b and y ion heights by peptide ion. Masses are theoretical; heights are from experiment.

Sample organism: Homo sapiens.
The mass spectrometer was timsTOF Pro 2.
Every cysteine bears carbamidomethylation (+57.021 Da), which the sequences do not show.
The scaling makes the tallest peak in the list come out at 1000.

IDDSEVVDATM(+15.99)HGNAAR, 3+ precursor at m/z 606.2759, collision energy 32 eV
mz 1386.643 intens 359 [y13]
mz 1158.532 intens 67 [y11]
mz 1059.464 intens 304 [y10]
mz 1045.468 intens 272 [b10]
mz 944.437 intens 189 [y9]
mz 873.400 intens 93 [y8]
mz 852.368 intens 680 [y16^2]
mz 821.854 intens 276 [b16^2]
mz 794.855 intens 490 [y15^2]
mz 772.352 intens 244 [y7]
mz 758.357 intens 539 [b7]
mz 737.341 intens 276 [y14^2]
mz 693.825 intens 1000 [y13^2]
mz 659.288 intens 266 [b6]
mz 629.304 intens 391 [y12^2]
mz 625.316 intens 272 [y6]
mz 579.770 intens 570 [y11^2]
mz 560.220 intens 301 [b5]
mz 530.235 intens 619 [y10^2]
mz 488.258 intens 439 [y5]
mz 344.145 intens 397 [b3]
mz 317.193 intens 452 [y3]
mz 313.162 intens 433 [y6^2]

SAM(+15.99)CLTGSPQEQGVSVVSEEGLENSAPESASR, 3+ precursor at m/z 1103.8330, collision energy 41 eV
mz 1462.630 intens 160 [b14]
mz 1366.136 intens 323 [y27^2]
mz 1315.612 intens 352 [y26^2]
mz 1243.586 intens 109 [y24^2]
mz 1217.576 intens 325 [y12]
mz 1160.554 intens 296 [y11]
mz 1131.030 intens 227 [y22^2]
mz 1049.439 intens 171 [b10]
mz 1047.470 intens 432 [y10]
mz 1002.479 intens 376 [y20^2]
mz 924.435 intens 413 [y18^2]
mz 918.428 intens 157 [y9]
mz 880.919 intens 267 [y17^2]
mz 831.384 intens 411 [y16^2]
mz 824.328 intens 227 [b8]
mz 804.385 intens 235 [y8]
mz 781.850 intens 355 [y15^2]
mz 738.334 intens 397 [y14^2]
mz 737.296 intens 280 [b7]
mz 717.353 intens 968 [y7]
mz 680.274 intens 416 [b6]
mz 673.813 intens 427 [y13^2]
mz 646.315 intens 1000 [y6]
mz 609.291 intens 296 [y12^2]
mz 579.227 intens 432 [b5]
mz 549.263 intens 248 [y5]
mz 420.220 intens 376 [y4]
mz 333.188 intens 405 [y3]
mz 262.151 intens 141 [y2]

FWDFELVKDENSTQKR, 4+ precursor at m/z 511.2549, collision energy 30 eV
mz 1105.560 intens 400 [y9]
mz 977.465 intens 752 [y8]
mz 862.438 intens 568 [y7]
mz 854.929 intens 442 [y14^2]
mz 797.415 intens 395 [y13^2]
mz 733.395 intens 895 [y6]
mz 725.293 intens 132 [b5]
mz 659.360 intens 263 [y11^2]
mz 619.352 intens 642 [y5]
mz 602.818 intens 1000 [y10^2]
mz 553.283 intens 763 [y9^2]
mz 533.274 intens 553 [b8^2]
mz 532.320 intens 547 [y4]
mz 449.182 intens 616 [b3]
mz 431.723 intens 237 [y7^2]
mz 431.272 intens 616 [y3]

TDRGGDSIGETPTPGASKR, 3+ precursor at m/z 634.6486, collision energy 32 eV
mz 1287.581 intens 588 [b13]
mz 1100.569 intens 717 [y11]
mz 988.433 intens 658 [b10]
mz 859.390 intens 941 [b9]
mz 813.458 intens 1000 [y8]
mz 802.369 intens 610 [b8]
mz 689.285 intens 358 [b7]
mz 644.294 intens 706 [b13^2]
mz 615.357 intens 652 [y6]
mz 550.788 intens 866 [y11^2]
mz 545.244 intens 802 [b11^2]
mz 518.305 intens 235 [y5]

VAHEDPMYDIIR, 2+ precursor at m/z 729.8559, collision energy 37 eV
mz 1288.599 intens 222 [y10]
mz 1151.540 intens 166 [y9]
mz 1022.498 intens 244 [y8]
mz 943.398 intens 172 [b8]
mz 907.471 intens 373 [y7]
mz 810.418 intens 391 [y6]
mz 780.334 intens 20 [b7]
mz 679.377 intens 232 [y5]
mz 552.241 intens 1000 [b5]
mz 437.214 intens 501 [b4]
mz 401.287 intens 216 [y3]
mz 308.172 intens 260 [b3]

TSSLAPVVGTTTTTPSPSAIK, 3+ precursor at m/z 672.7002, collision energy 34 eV
mz 1360.732 intens 410 [y14]
mz 1261.663 intens 441 [y13]
mz 1204.642 intens 310 [y12]
mz 1103.594 intens 180 [y11]
mz 1002.547 intens 621 [y10]
mz 913.499 intens 479 [b10]
mz 901.499 intens 563 [y9]
mz 812.451 intens 291 [b9]
mz 800.451 intens 537 [y8]
mz 778.930 intens 625 [y16^2]
mz 755.430 intens 433 [b8]
mz 699.404 intens 1000 [y7]
mz 656.361 intens 333 [b7]
mz 602.351 intens 364 [y6]
mz 557.293 intens 260 [b6]
mz 515.319 intens 360 [y5]
mz 460.240 intens 579 [b5]
mz 389.203 intens 893 [b4]

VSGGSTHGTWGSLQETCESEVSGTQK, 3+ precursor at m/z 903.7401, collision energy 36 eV
mz 1482.638 intens 348 [y13]
mz 1355.634 intens 334 [b14]
mz 1282.054 intens 411 [b25^2]
mz 1227.575 intens 425 [b13]
mz 1225.536 intens 342 [y11]
mz 1218.024 intens 624 [b24^2]
mz 1138.990 intens 428 [b22^2]
mz 1124.489 intens 509 [y10]
mz 1095.474 intens 401 [b21^2]
mz 1045.940 intens 436 [b20^2]
mz 970.438 intens 540 [b10]
mz 964.458 intens 446 [y9]
mz 937.902 intens 498 [b18^2]
mz 870.391 intens 1000 [y16^2]
mz 841.881 intens 470 [y15^2]
mz 835.416 intens 488 [y8]
mz 793.366 intens 289 [b16^2]
mz 784.358 intens 328 [b9]
mz 748.384 intens 564 [y7]
mz 742.842 intens 460 [b15^2]
mz 741.822 intens 481 [y13^2]
mz 678.321 intens 477 [b14^2]
mz 677.793 intens 457 [y12^2]
mz 619.341 intens 603 [y6]
mz 613.272 intens 449 [y11^2]
mz 562.748 intens 770 [y10^2]
mz 557.749 intens 338 [b12^2]
mz 520.273 intens 522 [y5]
mz 485.723 intens 526 [b10^2]
mz 433.241 intens 355 [y4]
mz 376.219 intens 512 [y3]

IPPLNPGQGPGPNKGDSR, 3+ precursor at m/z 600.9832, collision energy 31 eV
mz 1169.566 intens 171 [y12]
mz 984.486 intens 249 [y10]
mz 927.464 intens 385 [y9]
mz 844.429 intens 323 [y17^2]
mz 830.411 intens 295 [y8]
mz 795.903 intens 1000 [y16^2]
mz 773.390 intens 260 [y7]
mz 747.376 intens 317 [y15^2]
mz 690.834 intens 488 [y14^2]
mz 676.337 intens 629 [y6]
mz 633.813 intens 293 [y13^2]
mz 585.286 intens 588 [y12^2]
mz 562.294 intens 339 [y5]
mz 535.324 intens 480 [b5]
mz 492.746 intens 423 [y10^2]
mz 434.199 intens 320 [y4]
mz 421.281 intens 279 [b4]
mz 387.199 intens 528 [y7^2]
mz 262.151 intens 515 [y2]
mz 211.144 intens 686 [b2]

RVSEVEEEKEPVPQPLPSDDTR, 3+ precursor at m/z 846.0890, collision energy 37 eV
mz 1125.553 intens 496 [y10]
mz 958.448 intens 454 [b8]
mz 900.442 intens 534 [y8]
mz 829.405 intens 233 [b7]
mz 706.357 intens 561 [b12^2]
mz 690.305 intens 256 [y6]
mz 608.296 intens 1000 [b10^2]
mz 571.320 intens 267 [b5]
mz 563.280 intens 656 [y10^2]

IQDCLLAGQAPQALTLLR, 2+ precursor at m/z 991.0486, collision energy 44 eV
mz 1238.722 intens 348 [y12]
mz 1110.663 intens 328 [y10]
mz 982.604 intens 1000 [y9]
mz 911.567 intens 444 [y8]
mz 743.376 intens 298 [b6]
mz 517.208 intens 687 [b4]
mz 242.150 intens 818 [b2]